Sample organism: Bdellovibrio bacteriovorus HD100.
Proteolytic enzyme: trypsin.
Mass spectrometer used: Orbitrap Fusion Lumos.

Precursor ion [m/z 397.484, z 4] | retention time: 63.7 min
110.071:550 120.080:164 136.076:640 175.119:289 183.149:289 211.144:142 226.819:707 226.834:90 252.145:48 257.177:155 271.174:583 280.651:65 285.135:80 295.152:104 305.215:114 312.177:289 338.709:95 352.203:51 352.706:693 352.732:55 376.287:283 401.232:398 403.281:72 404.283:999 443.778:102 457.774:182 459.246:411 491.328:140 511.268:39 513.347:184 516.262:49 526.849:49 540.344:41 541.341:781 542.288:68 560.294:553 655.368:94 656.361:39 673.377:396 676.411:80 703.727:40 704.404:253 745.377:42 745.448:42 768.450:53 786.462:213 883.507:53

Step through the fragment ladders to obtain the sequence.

The precursor at m/z 397.484 with charge 4+ has a neutral mass of 1585.907 Da.

Here is the y series, read from the C-terminus and starting from water plus a proton (19.018):
y1 175.119: +156.101 = R
y2 312.177: +137.058 = H
y3 459.246: +147.069 = F
y4 560.294: +101.048 = T
y5 673.377: +113.083 = L/I
y6 786.462: +113.085 = L/I
y7 883.507: +97.045 = P
Difference between MH+ and the last y ion: 703.41 = an open gap

The b series is read from the N-terminus and starts from a proton (1.007):
b1 404.283: +403.276 = V with the terminal +304.21
b2 541.341: +137.058 = H
b3 704.404: +163.063 = Y

The spectrum is assigned to [+304.2071]-VHYPLLTFHR, calculated mass 1585.905 Da. The steps do not tell L from I, so the letters chosen there are not shown by the ladders.

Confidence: near certain, 99%
Peak labels: imm H = 110.071, imm F = 120.080, imm Y = 136.076, y1 = 175.119, internal-PL-CO = 183.149, internal-PL = 211.144, b2++ = 271.174, y4++ = 280.651, internal-FH = 285.135, y2-NH3 = 295.152, intact tag = 305.215, y2 = 312.177, b3++ = 352.706, a1 = 376.287, b4++ = 401.232, b1 = 404.283, b5++ = 457.774, y3 = 459.246, internal-HYPL = 511.268, a2 = 513.347, b2 = 541.341, y4-H2O = 542.288, y4 = 560.294, y5-H2O = 655.368, y5 = 673.377, a3 = 676.411, b3 = 704.404, y6-H2O = 768.450, y6 = 786.462, y7 = 883.507